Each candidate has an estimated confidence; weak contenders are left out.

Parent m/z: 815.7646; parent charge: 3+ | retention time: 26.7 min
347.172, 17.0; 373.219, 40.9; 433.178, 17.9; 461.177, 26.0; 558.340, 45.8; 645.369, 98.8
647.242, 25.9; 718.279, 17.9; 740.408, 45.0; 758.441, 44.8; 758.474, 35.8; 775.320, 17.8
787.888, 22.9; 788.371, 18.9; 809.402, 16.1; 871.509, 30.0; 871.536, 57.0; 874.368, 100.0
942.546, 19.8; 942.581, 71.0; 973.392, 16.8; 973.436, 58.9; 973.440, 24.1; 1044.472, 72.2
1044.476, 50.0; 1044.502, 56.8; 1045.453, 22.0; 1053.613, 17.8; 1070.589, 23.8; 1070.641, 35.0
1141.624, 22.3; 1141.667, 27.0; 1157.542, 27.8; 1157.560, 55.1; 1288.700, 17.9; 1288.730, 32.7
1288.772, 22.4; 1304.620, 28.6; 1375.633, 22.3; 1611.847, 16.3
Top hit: (-17.03)-QDPHGEAGVVAIFAQALLSGKPTR, 0.99
Modifications: cyclisation to pyroglutamate on the N-terminus | Molecular formula: C109H173N31O33 | Precursor error: -3.8 ppm | Matched intensity: 63% | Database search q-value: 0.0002 | Observed mass: 2444.272 Da | Residues the ladder does not order: Q1-D2, P3-H4, G5-E6, G8-V9, G20-K21, P22-R24
Peak labels: [(874.368, "b9+"), (645.369, "y6+"), (942.581, "y9+"), (973.436, "b10+"), (871.536, "y8+"), (1157.560, "b12+"), (1044.476, "b11+"), (558.340, "y5+"), (740.408, "y22+++"), (373.219, "y3+"), (1070.641, "y10+"), (1288.730, "y12+"), (1304.620, "b13+"), (1141.667, "y11+"), (461.177, "b4+"), (647.242, "b6+"), (787.888, "b16++"), (433.178, "a4+"), (718.279, "b7+"), (1053.613, "y10-NH3+"), (347.172, "internal FAQ")]

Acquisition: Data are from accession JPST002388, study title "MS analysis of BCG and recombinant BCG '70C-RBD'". Sample conditions: organism: Mycobacterium bovis BCG; medium: Sauton medium; extract: SDS-PAGE gel band, in-gel trypsin digest. The proteins had been digested by trypsin. Acquisition was done on TripleTOF 5600.